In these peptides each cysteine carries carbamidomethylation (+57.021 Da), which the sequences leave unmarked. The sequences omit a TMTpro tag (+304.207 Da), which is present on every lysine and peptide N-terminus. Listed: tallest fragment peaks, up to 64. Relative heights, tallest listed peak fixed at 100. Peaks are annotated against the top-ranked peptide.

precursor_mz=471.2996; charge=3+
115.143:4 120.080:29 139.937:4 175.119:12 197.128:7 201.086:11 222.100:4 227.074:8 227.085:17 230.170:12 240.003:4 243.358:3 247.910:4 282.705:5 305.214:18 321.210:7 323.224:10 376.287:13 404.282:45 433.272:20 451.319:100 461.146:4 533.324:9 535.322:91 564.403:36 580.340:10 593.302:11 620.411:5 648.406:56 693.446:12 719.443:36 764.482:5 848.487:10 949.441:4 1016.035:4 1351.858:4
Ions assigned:
y1 +K 451.319
y2 +L 564.403
y2(2+) 282.705
y3 +E 693.446
y4 +A 764.482
b1 +V 404.282
b2 +M 535.322
b3 +L 648.406
b4 +A 719.443
b5 +E 848.487
a1 376.287
a3 620.411
AE internal 201.086
intact tag 305.214
Rank 1: VMLAELK
Confidence: 0.99
Mods: only the fixed ones; Mass error: +0.3 ppm; Explained intensity: 70%; Precursor neutral mass: 1410.877 Da; Order not fixed by the main ion series: none

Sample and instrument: In terms of species, the sample is from Rattus norvegicus. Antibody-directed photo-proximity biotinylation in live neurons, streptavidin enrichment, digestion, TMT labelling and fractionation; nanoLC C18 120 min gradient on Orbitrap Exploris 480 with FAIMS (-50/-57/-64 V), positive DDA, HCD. The protease used was trypsin. Data acquired on Orbitrap Exploris 480. Where isotope peaks gave a fragment's charge, it was converted to its singly charged m/z.